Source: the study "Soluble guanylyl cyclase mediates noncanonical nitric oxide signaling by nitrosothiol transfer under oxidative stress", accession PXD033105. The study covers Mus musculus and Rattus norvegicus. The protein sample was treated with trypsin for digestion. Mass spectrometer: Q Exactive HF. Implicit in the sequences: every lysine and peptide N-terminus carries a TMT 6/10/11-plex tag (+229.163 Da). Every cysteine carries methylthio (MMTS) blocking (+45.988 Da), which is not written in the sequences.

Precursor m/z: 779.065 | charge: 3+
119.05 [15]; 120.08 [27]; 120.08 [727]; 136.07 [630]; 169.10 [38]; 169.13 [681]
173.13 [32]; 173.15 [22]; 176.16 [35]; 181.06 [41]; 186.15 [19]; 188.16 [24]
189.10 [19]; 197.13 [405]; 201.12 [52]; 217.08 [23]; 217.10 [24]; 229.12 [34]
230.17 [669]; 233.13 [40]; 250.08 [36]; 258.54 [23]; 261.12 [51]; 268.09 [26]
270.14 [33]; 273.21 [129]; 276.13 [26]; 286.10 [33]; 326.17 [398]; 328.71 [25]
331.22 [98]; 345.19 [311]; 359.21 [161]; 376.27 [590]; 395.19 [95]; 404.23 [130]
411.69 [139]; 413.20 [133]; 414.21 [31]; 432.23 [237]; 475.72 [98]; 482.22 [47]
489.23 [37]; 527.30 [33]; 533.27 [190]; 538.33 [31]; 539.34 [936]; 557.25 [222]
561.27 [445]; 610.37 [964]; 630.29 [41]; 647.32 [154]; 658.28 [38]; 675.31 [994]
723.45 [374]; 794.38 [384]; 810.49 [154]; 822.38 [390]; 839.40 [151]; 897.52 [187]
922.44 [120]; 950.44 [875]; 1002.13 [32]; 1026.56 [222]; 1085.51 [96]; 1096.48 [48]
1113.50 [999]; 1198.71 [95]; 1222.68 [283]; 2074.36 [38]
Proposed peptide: DSENFQYPVESSLAYK [99%]
Modifications: only the fixed ones; Molecular formula: C100[13C]8H161N21[15N]2O34; Calculated monoisotopic mass: 2334.1785 Da; Matched intensity: 88%; Protein match: NAD(P)H dehydrogenase [quinone] 1 (Nqo1, P05982); Neutral mass: 2334.173 Da; Order not fixed by the main ion series: P8-V9
Peak assignments: y1+ = 376.27, y2+ = 539.34, y3+ = 610.37, y4+ = 723.45, y5+ = 810.49, y6+ = 897.52, y7+ = 1026.56, y9+ = 1222.68, b1+ = 345.19, b2+ = 432.23, b3+ = 561.27, b4+ = 675.31, b5+ = 822.38, b6+ = 950.44, b7+ = 1113.50, b2-H2O+ = 414.21, b4-NH3+ = 658.28, b7-NH3+ = 1096.48, a2+ = 404.23, a3+ = 533.27, a4+ = 647.32, a5+ = 794.38, a6+ = 922.44, a7+ = 1085.51, internal-PV-CO = 169.13, internal-SL-CO = 173.13, internal-PV = 197.13, internal-SL = 201.12, internal-SE = 217.08, internal-VE = 229.12, internal-YP-CO = 233.13, internal-YP = 261.12, internal-FQ = 276.13, internal-PVE = 326.17, internal-PVES = 413.20, internal-YPVE = 489.23, imm F = 120.08, imm Y = 136.07, cleaved tag = 230.17